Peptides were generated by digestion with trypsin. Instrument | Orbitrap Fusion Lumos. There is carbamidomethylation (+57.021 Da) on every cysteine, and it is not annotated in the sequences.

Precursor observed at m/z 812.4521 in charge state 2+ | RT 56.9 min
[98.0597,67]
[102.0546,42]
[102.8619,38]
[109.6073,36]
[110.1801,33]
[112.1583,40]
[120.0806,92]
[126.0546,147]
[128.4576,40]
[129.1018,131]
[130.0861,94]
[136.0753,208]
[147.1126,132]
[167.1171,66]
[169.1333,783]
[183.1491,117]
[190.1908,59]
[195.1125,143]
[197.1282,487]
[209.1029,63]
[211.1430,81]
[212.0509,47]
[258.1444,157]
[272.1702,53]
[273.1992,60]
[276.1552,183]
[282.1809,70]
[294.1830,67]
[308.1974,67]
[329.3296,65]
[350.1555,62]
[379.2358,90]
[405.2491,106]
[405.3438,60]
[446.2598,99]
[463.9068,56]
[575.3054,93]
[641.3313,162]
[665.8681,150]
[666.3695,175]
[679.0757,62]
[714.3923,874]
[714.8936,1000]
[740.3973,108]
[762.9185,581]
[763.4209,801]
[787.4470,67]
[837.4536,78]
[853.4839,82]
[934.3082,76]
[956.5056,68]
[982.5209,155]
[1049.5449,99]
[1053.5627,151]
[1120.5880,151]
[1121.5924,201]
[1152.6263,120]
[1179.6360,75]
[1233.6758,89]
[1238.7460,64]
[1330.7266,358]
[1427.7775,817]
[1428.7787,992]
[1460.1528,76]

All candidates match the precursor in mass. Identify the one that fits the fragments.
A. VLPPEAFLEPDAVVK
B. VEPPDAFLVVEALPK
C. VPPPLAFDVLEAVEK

Candidate C: VPPPLAFDVLEAVEK.

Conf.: almost certain, 99%
Peak annotations: {"147.1126": "y1", "276.1552": "y2", "446.2598": "y4", "575.3054": "y5", "787.4470": "y7", "1049.5449": "y9", "1120.5880": "y10", "1233.6758": "y11", "1330.7266": "y12", "665.8681": "y12++", "1427.7775": "y13", "714.3923": "y13++", "762.9185": "y14++", "197.1282": "b2", "294.1830": "b3", "837.4536": "b8", "129.1018": "y1-H2O", "130.0861": "y1-NH3", "258.1444": "y2-H2O", "169.1333": "a2", "167.1171": "int PP-CO", "183.1491": "int PL-CO", "195.1125": "int PP", "211.1430": "int PL", "282.1809": "int PLA", "308.1974": "int PPL", "379.2358": "int PPLA", "405.2491": "int PPPL", "641.3313": "int PPLAFD", "102.0546": "imm. E", "120.0806": "imm. F", "666.3695": "y12++ 13C", "714.8936": "y13++ 13C", "763.4209": "y14++ 13C", "1121.5924": "y10 13C", "1428.7787": "y13 13C"}